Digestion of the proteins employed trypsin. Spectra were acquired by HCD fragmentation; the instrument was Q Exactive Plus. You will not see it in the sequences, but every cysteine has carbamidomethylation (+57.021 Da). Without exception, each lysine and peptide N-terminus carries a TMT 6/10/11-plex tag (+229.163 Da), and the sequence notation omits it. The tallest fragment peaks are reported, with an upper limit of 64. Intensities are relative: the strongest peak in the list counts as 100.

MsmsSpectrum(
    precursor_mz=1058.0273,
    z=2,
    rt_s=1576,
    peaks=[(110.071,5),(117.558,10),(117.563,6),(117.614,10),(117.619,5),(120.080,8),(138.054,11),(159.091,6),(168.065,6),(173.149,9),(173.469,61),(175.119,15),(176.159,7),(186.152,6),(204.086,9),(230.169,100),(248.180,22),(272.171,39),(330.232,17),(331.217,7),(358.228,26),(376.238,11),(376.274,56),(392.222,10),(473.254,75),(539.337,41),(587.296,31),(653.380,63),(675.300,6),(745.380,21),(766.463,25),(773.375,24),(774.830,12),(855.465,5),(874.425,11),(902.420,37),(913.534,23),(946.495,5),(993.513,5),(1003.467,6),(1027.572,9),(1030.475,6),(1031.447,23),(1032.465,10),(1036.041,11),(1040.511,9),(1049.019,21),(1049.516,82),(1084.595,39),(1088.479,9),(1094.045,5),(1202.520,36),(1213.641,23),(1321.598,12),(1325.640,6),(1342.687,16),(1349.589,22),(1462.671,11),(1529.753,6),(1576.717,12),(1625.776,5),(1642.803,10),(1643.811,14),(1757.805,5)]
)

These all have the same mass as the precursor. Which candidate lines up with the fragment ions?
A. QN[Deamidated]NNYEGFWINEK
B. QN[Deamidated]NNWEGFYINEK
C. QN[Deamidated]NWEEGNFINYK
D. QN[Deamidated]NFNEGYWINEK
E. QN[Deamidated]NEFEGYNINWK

QN[Deamidated]NWEEGNFINYK, candidate C. Matched b and y ions per candidate: 6 for A, 6 for B, 20 for C, 6 for D and 6 for E.

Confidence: 99%
Fragment ions:
- intact tag, 230.17
- prec-NH3(2+), 1049.52
- b2, 473.25
- y3, 653.38
- y1, 376.27
- y2, 539.34
- y7, 1084.60
- b5, 902.42
- b8, 1202.52
- b3, 587.30
- b1, 358.23
- y4, 766.46
- b4, 773.38
- y8, 1213.64
- y5, 913.53
- b9, 1349.59
- a4, 745.38
- prec-H2O(2+), 1049.02
- a1, 330.23
- y9, 1342.69
- y11 iso1, 1643.81
- b11, 1576.72
- a9, 1321.60
- a5, 874.43
- b10, 1462.67
- y11, 1642.80
- b7, 1088.48
- y6, 1027.57
- imm F, 120.08
- imm W, 159.09
- y9-NH3, 1325.64
- y11-NH3, 1625.78